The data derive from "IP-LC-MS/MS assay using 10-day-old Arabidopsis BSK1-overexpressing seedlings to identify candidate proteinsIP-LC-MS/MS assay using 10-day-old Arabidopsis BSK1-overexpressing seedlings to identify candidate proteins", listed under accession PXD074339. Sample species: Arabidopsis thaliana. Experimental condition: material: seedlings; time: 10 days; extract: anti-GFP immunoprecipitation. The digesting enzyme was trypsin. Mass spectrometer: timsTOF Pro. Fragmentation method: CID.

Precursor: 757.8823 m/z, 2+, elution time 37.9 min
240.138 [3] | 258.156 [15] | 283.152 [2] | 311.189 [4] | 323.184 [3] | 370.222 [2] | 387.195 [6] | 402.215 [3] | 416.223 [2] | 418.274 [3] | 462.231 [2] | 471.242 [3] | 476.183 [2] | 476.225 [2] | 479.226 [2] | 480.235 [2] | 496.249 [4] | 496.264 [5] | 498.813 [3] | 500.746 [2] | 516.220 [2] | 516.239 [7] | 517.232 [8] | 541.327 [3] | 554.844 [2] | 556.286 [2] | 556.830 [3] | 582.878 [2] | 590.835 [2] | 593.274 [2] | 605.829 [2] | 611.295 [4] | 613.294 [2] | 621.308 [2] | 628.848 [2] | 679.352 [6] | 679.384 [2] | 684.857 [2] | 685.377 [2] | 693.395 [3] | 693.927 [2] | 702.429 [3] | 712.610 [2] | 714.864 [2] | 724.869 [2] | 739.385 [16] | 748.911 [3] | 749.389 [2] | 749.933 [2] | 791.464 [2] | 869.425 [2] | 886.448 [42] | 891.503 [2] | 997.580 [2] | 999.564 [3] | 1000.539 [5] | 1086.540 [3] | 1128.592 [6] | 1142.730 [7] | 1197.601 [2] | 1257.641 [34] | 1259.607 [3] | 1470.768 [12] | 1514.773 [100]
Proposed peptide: [Carbamidomethyl]-TVEEIFKDYSAR
Reliability: possible, 40%
Measured neutral mass: 1513.750 Da
Assignments: 240.138 b2-H2O | 387.195 b3 | 479.226 y4-NH3 | 496.249 y4 | 516.239 b4 | 556.286 y9-NH3++ | 593.274 y5-H2O | 611.295 y5 | 739.385 y6 | 749.389 parent-NH3++ | 869.425 y7-NH3 | 886.448 y7 | 1128.592 y9 | 1257.641 y10 | 1514.773 parent